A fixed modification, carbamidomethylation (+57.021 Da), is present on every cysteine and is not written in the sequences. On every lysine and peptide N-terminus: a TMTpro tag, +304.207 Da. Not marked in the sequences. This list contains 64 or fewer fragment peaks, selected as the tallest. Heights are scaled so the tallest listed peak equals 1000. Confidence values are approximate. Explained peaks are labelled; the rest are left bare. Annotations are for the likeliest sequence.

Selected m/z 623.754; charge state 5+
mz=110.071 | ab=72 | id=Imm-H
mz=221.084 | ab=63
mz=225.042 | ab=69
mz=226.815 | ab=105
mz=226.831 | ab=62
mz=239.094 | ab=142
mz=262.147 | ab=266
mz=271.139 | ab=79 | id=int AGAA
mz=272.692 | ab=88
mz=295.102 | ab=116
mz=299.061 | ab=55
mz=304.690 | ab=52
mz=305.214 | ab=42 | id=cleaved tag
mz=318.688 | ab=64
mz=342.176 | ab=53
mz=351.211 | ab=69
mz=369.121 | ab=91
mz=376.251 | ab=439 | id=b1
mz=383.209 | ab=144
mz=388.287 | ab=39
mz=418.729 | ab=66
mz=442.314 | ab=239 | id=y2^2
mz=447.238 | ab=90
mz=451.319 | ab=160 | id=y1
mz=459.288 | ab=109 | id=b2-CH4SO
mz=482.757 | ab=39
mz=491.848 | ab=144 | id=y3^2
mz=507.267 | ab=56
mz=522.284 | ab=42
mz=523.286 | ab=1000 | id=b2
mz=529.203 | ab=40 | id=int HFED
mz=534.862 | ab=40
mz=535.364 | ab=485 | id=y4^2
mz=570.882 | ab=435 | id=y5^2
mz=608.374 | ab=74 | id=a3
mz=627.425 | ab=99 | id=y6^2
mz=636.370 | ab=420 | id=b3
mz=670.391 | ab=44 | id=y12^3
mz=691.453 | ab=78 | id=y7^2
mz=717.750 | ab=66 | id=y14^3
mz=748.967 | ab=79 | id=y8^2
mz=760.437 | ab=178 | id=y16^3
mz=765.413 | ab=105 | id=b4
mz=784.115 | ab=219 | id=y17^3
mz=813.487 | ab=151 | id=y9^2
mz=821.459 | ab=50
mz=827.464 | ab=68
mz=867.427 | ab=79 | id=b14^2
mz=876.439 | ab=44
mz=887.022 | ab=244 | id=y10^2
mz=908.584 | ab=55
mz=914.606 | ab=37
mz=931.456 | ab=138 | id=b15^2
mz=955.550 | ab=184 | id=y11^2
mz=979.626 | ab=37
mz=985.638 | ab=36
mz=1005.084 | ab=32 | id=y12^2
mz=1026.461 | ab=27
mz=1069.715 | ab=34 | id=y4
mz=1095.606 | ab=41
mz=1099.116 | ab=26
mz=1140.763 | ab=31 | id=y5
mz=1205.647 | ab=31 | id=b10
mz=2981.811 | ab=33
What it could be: {"AM(+15.99)IEAGAAAVHFEDQLASVKK": 0.95, "SMIEAGAAAVHFEDQLASVKK": 0.05}
Modifications: oxidation on M2
Chemical formula: C120[13C]21H231N29[15N]6O40S
Monoisotopic mass: 3113.7365 Da
Share of listed intensity explained: 71%
Cleavages seen: 18 of 20
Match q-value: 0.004
Neutral mass: 3113.734 Da
Order taken from the database: G6-A7

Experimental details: The protease used was trypsin. Data were collected on Orbitrap Fusion Lumos.